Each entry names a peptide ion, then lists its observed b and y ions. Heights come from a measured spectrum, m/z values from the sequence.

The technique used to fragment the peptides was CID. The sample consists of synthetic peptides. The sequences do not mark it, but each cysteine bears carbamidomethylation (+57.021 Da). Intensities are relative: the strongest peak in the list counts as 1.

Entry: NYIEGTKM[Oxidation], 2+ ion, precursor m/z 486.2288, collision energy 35
166.053 0.09 [y1];
226.612 0.02 [y4++];
278.114 0.47 [b2];
294.148 0.05 [y2];
347.676 0.03 [y6++];
391.198 0.55 [b3];
395.196 0.04 [y3];
403.706 0.02 [b7++];
429.207 0.08 [y7++];
452.217 0.35 [y4];
520.240 0.12 [b4];
581.260 0.74 [y5];
678.309 0.08 [b6];
694.344 1.00 [y6];
806.404 0.20 [b7]

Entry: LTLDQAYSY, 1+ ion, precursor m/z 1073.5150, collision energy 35
432.177 0.03 [y3];
443.250 0.09 [b4];
571.309 0.17 [b5];
631.272 0.19 [y5];
642.346 0.48 [b6];
746.299 0.10 [y6];
805.409 1.00 [b7];
859.383 0.13 [y7];
892.441 0.70 [b8];
960.431 0.01 [y8]

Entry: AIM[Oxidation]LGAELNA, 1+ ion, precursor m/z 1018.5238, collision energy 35
332.164 0.01 [b3];
445.248 0.02 [b4];
502.269 0.04 [b5];
573.307 0.12 [b6];
574.283 0.04 [y6];
687.367 0.10 [y7];
702.349 0.52 [b7];
815.433 1.00 [b8];
834.403 0.15 [y8];
929.476 0.59 [b9]

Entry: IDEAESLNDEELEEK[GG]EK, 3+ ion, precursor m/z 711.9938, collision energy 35
229.118 0.14 [b2];
276.155 0.01 [y2];
358.161 0.08 [b3];
429.198 0.09 [b4];
445.235 0.06 [y6++];
518.293 0.05 [y3];
558.241 0.09 [b5];
574.278 0.02 [y8++];
631.791 0.03 [y9++];
645.273 0.03 [b6];
647.336 0.10 [y4];
688.812 0.16 [y10++];
745.354 0.12 [y11++];
758.357 0.04 [b7];
776.378 0.11 [y5];
788.870 0.74 [y12++];
853.392 1.00 [y13++];
872.400 0.02 [b8];
888.910 0.41 [y14++];
889.463 0.57 [y6];
929.913 0.03 [b15++];
953.432 0.65 [y15++];
987.427 0.02 [b9];
994.434 0.02 [b16++];
1010.945 0.66 [y16++];
1018.505 0.02 [y7];
1147.548 0.01 [y8];
1245.512 0.03 [b11];
1262.575 0.01 [y9];
1376.618 0.01 [y10]

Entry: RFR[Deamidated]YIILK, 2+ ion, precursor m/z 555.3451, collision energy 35
260.197 0.30 [y2];
304.177 0.01 [b2];
369.208 0.05 [b5++];
373.281 0.11 [y3];
403.760 0.07 [y6++];
425.750 0.13 [b6++];
461.262 0.13 [b3];
477.295 0.88 [y7++];
482.292 0.04 [b7++];
486.365 0.02 [y4];
624.325 0.02 [b4];
649.428 0.03 [y5];
737.409 0.26 [b5];
806.513 0.06 [y6];
850.493 1.00 [b6];
953.582 0.09 [y7];
963.577 0.87 [b7]

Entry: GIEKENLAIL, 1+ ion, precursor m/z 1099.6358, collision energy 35
428.250 0.02 [b4];
557.293 0.06 [b5];
671.336 0.04 [b6];
784.420 0.24 [b7];
800.488 0.03 [y7];
855.457 0.27 [b8];
929.530 0.02 [y8];
968.541 1.00 [b9]

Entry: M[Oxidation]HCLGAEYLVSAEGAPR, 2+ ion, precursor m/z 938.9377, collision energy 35
272.172 0.05 [y2];
285.102 0.12 [b2];
343.209 0.03 [y3];
400.230 0.20 [y4];
445.132 0.23 [b3];
529.273 0.13 [y5];
531.783 0.02 [y10++];
558.216 0.15 [b4];
600.310 0.18 [y6];
615.238 0.07 [b5];
686.275 0.18 [b6];
687.342 1.00 [y7];
786.410 0.50 [y8];
796.891 0.05 [y15++];
815.317 0.27 [b7];
865.420 0.12 [y16++];
899.495 0.47 [y9];
978.381 0.20 [b8];
1062.558 0.42 [y10];
1091.465 0.25 [b9];
1190.533 0.56 [b10];
1191.600 0.63 [y11];
1262.638 0.22 [y12];
1277.565 0.07 [b11];
1319.659 0.79 [y13];
1348.602 0.07 [b12];
1432.743 0.41 [y14];
1477.645 0.17 [b13];
1534.667 0.03 [b14];
1592.774 0.60 [y15];
1605.704 0.16 [b15]

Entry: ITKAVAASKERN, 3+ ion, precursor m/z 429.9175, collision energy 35
215.139 0.11 [b2];
273.653 0.01 [y4++];
289.162 0.02 [y2];
317.169 0.07 [y5++];
343.234 0.01 [b3];
352.688 0.17 [y6++];
388.206 0.06 [y7++];
414.271 0.04 [b4];
418.204 0.38 [y3];
437.741 0.04 [y8++];
473.259 0.32 [y9++];
500.295 0.02 [b10++];
513.340 0.02 [b5];
537.307 1.00 [y10++];
546.299 0.04 [y4];
584.377 0.05 [b6];
587.831 0.59 [y11++];
633.331 0.06 [y5];
655.414 0.03 [b7];
704.369 0.03 [y6];
742.446 0.01 [b8];
775.406 0.03 [y7];
874.474 0.01 [y8];
945.511 0.01 [y9]

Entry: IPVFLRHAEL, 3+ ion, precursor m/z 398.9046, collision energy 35
132.102 0.01 [y1];
467.785 0.02 [b8++];
492.785 0.13 [y8++];
532.306 0.11 [b9++];
541.311 1.00 [y9++]

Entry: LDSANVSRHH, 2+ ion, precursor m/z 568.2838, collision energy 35
229.118 0.01 [b2];
293.136 0.02 [y2];
316.150 0.01 [b3];
375.194 0.04 [y6++];
410.712 0.05 [y7++];
449.237 0.03 [y3];
454.228 1.00 [y8++];
490.749 0.10 [b9++];
501.230 0.03 [b5];
511.742 0.05 [y9++];
536.269 0.28 [y4];
600.299 0.02 [b6];
635.337 0.08 [y5];
749.380 0.10 [y6];
820.417 0.02 [y7];
843.432 0.13 [b8];
907.449 0.03 [y8];
980.491 0.41 [b9]

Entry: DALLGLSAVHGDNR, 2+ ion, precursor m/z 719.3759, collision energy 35
289.162 0.67 [y2];
300.155 0.29 [b3];
384.691 0.02 [y7++];
404.189 0.05 [y3];
413.239 0.09 [b4];
428.207 0.06 [y8++];
461.210 0.48 [y4];
470.261 0.22 [b5];
484.749 0.07 [y9++];
489.274 0.02 [b10++];
513.260 0.31 [y10++];
517.785 0.03 [b11++];
569.802 0.49 [y11++];
575.299 0.04 [b12++];
583.345 0.18 [b6];
598.269 0.91 [y5];
626.344 0.43 [y12++];
632.320 0.12 [b13++];
661.862 0.40 [y13++];
670.377 0.17 [b7];
697.338 0.64 [y6];
741.414 0.10 [b8];
768.375 0.43 [y7];
840.483 0.19 [b9];
855.407 0.93 [y8];
968.491 0.25 [y9];
977.541 0.38 [b10];
1025.512 1.00 [y10];
1034.563 0.07 [b11];
1138.596 0.19 [y11];
1149.590 0.73 [b12];
1263.633 0.03 [b13]

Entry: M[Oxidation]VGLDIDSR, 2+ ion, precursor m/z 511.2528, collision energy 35
247.111 0.26 [b2];
262.151 0.28 [y2];
304.133 0.12 [b3];
377.178 0.11 [y3];
417.217 0.13 [b4];
490.262 0.16 [y4];
532.244 0.09 [b5];
605.289 0.37 [y5];
645.328 0.06 [b6];
718.373 0.12 [y6];
760.355 0.23 [b7];
775.394 1.00 [y7];
874.463 0.03 [y8]